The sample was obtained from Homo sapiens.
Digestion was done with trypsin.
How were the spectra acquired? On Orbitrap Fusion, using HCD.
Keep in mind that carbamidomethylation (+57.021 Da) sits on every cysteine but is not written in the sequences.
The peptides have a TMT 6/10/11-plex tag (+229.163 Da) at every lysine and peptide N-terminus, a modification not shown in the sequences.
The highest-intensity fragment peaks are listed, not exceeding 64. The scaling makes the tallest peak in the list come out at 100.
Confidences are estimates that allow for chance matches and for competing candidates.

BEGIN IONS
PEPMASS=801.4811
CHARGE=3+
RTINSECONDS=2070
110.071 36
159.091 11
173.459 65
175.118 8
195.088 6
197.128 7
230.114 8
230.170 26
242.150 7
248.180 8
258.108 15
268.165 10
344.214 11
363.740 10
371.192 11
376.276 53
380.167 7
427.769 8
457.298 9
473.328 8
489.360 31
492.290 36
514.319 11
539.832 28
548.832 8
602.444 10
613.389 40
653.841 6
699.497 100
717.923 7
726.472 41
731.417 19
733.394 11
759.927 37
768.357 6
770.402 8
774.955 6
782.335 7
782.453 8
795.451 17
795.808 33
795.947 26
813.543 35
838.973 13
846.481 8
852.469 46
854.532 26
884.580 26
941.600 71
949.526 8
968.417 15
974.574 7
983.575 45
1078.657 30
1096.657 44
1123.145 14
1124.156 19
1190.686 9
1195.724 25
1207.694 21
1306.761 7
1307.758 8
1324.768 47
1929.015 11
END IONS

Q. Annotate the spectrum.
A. y(1) +K at 376.276, y(2) +L at 489.360, y(3) +L at 602.444, y(4) +P at 699.497, y(5) +N at 813.543, y(6) +A at 884.580, y(7) +G at 941.600, y(8) +H at 1078.657, y(8)²⁺ at 539.832, y(9) +E at 1207.694, y(10) +V at 1306.761, y(12)²⁺ +EL at 774.955, y(13)²⁺ +Q at 838.973, b(1) +N at 344.214, b(2) +L at 457.298, b(3) +G at 514.319, b(4) +V at 613.389, b(5) +I at 726.472, b(6) +Q at 854.532, b(7) +E at 983.575, b(8) +L at 1096.657, b(9) +V at 1195.724, b(10) +E at 1324.768, b(11)²⁺ +H at 731.417, b(12)²⁺ +G at 759.927, b(13)²⁺ +A at 795.451, b(14)²⁺ +N at 852.469, precursor-NH3³⁺ at 795.808, int HG at 195.088, int QE-CO at 230.114, int IQ at 242.150, int QE at 258.108, int IQE at 371.192, int HGAN at 380.167, imm. H at 110.071, cleaved tag at 230.170, b(13)²⁺ M+1 at 795.947, y(10) M+1 at 1307.758

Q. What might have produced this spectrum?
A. NLGVIQELVEHGANPLLK
Probability: 90%

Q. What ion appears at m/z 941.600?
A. The peak at m/z 941.600 comes from y(7), that is, the last 7 residues (GANPLLK), charge 1+.

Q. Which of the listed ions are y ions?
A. y1, y2, y3, y4, y5, y6, y7, y8, y9, y10, y12 and y13.